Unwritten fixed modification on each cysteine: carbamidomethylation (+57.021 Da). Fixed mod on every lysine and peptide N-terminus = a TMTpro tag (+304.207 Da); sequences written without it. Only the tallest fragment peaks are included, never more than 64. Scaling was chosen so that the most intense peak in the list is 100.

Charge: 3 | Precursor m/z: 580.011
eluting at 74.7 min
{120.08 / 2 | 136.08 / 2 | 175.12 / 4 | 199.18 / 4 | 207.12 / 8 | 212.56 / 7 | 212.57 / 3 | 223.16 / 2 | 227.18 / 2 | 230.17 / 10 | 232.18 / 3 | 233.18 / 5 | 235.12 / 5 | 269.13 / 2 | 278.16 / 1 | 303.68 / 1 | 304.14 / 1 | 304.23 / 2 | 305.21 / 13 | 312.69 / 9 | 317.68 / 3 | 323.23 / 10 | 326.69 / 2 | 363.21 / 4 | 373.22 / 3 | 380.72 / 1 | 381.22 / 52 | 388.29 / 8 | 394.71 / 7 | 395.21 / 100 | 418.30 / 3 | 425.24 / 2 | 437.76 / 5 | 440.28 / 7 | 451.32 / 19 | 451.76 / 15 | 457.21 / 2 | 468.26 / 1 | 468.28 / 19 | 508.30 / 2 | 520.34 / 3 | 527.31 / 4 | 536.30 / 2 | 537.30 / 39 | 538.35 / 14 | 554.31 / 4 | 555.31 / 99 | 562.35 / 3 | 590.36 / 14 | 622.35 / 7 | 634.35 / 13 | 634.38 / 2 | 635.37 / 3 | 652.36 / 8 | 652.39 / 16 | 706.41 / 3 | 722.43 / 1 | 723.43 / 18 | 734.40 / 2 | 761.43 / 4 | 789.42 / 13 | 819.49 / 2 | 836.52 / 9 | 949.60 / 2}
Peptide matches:
- YSPHLLANSK (0.99)
Elemental formula: C67[13C]14H130N16[15N]4O21; Matched intensity: 71%; Cleavages seen: 9 of 9; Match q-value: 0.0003; Protein's organism: Mus musculus; Order not fixed by the main ion series: none
Assignments: 136.08 is imm Y; 199.18 is int(LL-CO); 207.12 is int(PH-CO); 227.18 is int(LL); 235.12 is int(PH); 305.21 is cleaved tag; 395.21 is b4 2+; 440.28 is a1; 451.32 is y1; 451.76 is b5 2+; 468.28 is b1; 508.30 is b6 2+; 520.34 is y2-H2O; 527.31 is a2; 537.30 is b2-H2O; 538.35 is y2; 555.31 is b2; 634.35 is b3-H2O; 634.38 is y3-H2O; 635.37 is y3-NH3; 652.36 is b3; 652.39 is y3; 706.41 is y4-NH3; 723.43 is y4; 761.43 is a4; 789.42 is b4; 819.49 is y5-NH3; 836.52 is y5; 949.60 is y6

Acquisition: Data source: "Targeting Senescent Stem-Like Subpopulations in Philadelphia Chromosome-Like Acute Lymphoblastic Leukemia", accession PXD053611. Sample species: Mus musculus. Sample details: run type: fraction series; material: leukemia cells from xenograft; health: CRLF2-rearranged Ph-like B-cell acute lymphoblastic leukemia; treatment: ruxolitinib in vivo; extract: TiO2 phosphopeptide enrichment; mixed channels: ruxolitinib 0, 3, 7, 28, 56 days in two xenograft models; fraction: 20. Cleaved with trypsin. For these measurements the instrument was Q Exactive HF and fragmentation was done by HCD.